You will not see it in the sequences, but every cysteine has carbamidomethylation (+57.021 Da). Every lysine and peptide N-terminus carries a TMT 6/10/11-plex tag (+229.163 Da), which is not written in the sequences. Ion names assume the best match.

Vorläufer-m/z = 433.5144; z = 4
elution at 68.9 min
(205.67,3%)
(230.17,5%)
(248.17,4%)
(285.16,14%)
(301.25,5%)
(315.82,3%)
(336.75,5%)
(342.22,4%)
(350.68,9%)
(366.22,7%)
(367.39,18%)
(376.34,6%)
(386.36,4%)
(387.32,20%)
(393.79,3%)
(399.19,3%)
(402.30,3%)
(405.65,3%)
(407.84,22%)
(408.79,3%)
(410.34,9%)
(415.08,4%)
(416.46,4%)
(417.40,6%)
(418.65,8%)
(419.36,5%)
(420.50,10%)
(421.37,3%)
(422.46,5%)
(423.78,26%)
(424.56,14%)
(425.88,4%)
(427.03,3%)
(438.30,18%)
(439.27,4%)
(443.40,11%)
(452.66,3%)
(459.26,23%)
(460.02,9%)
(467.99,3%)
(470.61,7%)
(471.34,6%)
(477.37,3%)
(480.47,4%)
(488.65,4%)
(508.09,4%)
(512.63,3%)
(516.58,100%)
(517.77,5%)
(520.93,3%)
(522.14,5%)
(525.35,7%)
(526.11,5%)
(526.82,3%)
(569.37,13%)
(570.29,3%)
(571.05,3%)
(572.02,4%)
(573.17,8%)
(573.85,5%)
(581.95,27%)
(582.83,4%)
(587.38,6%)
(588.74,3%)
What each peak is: y1 +K at 376.34, y2++ +K at 367.39, y4++ +AI at 459.26, y5++ +N at 516.58, y6++ +M at 581.95, b1 +A at 301.25, b2 +H at 438.30, b3 +M at 569.37, b3++ at 285.16, b4++ +M at 350.68, b5++ +N at 407.84, b6++ +A at 443.40, a2 at 410.34, b2 iso1 at 439.27, b3 iso1 at 570.29
What it could be: {"AHMMNAIKK": "almost certain, 99%"}
PTMs: only the fixed ones | Calculated monoisotopic mass: 1730.0304 Da | Mass error: -1.1 ppm | Share of listed intensity explained: 52% | Neutral mass: 1730.028 Da

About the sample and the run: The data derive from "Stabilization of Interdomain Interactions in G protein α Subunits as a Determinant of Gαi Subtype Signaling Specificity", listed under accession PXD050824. The sample was obtained from Homo sapiens. The peptides come from proteins digested with trypsin. The fragmentation method was CID, and the measurements were made on Orbitrap Fusion. Fragment masses are of low resolution, good to about 0.5 m/z.